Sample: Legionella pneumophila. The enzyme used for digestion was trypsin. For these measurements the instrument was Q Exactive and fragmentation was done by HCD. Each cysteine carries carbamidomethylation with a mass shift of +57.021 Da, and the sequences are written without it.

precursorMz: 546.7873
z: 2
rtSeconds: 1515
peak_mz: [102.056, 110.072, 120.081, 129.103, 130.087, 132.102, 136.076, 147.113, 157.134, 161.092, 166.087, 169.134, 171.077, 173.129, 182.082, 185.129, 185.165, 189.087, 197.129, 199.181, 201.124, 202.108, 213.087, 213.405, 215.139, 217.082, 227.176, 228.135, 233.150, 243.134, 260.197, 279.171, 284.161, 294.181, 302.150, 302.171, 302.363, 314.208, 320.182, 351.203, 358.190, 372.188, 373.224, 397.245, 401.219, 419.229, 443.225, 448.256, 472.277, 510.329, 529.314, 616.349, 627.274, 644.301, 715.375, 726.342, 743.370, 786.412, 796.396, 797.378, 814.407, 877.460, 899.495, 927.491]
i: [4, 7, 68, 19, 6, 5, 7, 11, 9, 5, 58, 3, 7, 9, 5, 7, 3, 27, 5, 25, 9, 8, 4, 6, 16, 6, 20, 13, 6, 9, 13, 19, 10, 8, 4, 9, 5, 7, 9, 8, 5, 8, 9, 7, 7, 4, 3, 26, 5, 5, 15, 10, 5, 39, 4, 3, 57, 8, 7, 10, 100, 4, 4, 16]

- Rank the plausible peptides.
  KGQESNVAIF, very high, 99%

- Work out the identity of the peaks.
  immonium E: 102.056
immonium F: 120.081
int AI-CO: 157.134
y1: 166.087
int AI: 185.129
int ES-CO: 189.087
int ES: 217.082
y2: 279.171
b7^2: 372.188
b4: 443.225
b6-NH3: 627.274
b6: 644.301
a7: 715.375
b7-NH3: 726.342
b7: 743.370
a8: 786.412
b8-H2O: 796.396
b8-NH3: 797.378
b8: 814.407
a9: 899.495
b9: 927.491

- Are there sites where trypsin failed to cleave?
  After K1; 1 in total.

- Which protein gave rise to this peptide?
  DUF3141 domain-containing protein (JBJ86_15055, A0AAN5T208), residues 478 to 487 (not unique: other genes encoding it, 1).